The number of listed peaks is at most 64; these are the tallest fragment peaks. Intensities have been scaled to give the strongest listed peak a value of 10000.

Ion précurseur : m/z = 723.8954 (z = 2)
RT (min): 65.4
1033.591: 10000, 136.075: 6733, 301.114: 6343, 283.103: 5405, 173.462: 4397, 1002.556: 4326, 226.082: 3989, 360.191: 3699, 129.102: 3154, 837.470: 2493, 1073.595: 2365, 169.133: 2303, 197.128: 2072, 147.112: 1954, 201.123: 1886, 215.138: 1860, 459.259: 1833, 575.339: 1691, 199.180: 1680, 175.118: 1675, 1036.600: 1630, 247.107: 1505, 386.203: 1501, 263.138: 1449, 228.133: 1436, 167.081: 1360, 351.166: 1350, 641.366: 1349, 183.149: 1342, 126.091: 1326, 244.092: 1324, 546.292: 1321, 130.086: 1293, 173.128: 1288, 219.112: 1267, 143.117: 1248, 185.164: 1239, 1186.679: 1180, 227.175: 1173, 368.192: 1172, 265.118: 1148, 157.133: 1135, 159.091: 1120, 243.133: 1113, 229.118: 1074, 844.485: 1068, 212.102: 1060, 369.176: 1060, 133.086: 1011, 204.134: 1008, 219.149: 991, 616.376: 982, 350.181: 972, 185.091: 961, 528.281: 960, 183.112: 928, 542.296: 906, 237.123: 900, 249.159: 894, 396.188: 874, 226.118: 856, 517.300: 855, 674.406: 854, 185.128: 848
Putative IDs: {"ENGLPVYVSILDK": "65%", "ENGIPVYVSILDK": "35%"}
The sequence fits with Ile and with Leu.
Measured neutral mass: 1445.776 Da
Ions assigned, assuming the first:
- y9, 1033.59
- Y immonium, 136.08
- b3, 301.11
- b3-H2O, 283.10
- b2-H2O, 226.08
- internal PVY, 360.19
- y1-H2O, 129.10
- y7, 837.47
- y1, 147.11
- internal PVYV, 459.26
- y5, 575.34
- b2, 244.09
- internal PVYVS, 546.29
- y1-NH3, 130.09
- y11-NH3, 1186.68
- b4-H2O, 396.19
- y9²⁺, 517.30
- y6, 674.41

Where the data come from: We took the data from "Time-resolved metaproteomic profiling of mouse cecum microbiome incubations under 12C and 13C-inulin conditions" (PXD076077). Digested with trypsin. Precursors were fragmented using HCD; instrument: Orbitrap Fusion.